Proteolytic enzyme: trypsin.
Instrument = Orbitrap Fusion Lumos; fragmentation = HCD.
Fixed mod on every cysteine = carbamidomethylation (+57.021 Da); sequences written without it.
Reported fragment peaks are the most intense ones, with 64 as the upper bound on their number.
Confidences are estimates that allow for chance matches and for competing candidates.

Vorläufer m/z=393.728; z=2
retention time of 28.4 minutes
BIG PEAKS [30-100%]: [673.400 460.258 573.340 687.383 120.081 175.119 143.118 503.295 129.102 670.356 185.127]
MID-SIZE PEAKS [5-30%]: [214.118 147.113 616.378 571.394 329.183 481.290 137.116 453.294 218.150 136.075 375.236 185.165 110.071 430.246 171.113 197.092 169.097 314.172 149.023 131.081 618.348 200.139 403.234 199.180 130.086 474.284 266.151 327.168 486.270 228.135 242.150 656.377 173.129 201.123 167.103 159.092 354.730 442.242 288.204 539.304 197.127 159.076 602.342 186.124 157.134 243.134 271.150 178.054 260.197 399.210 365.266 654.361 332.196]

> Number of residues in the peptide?
Residue count: 7.

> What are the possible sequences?
VNLGAFR(+10)
Certainty: firm, 99%

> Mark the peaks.
120.081: Imm-F; 185.127: y1+; 186.124: a2+; 197.092: b2-NH3+; 214.118: b2+; 242.150: internal-LGA; 332.196: y2+; 403.234: y3+; 442.242: y4-H2O+; 460.258: y4+; 573.340: y5+; 670.356: y6-NH3+; 687.383: y6+

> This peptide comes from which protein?
COP9 signalosome complex subunit 5 (COPS5, Q92905), residues 181 to 187.

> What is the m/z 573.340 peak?
The ion y5+ accounts for m/z 573.340: the last 5 residues (LGAFR), charge 1+.

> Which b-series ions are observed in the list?
b2.

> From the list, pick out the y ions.
y1, y2, y3, y4, y5 and y6.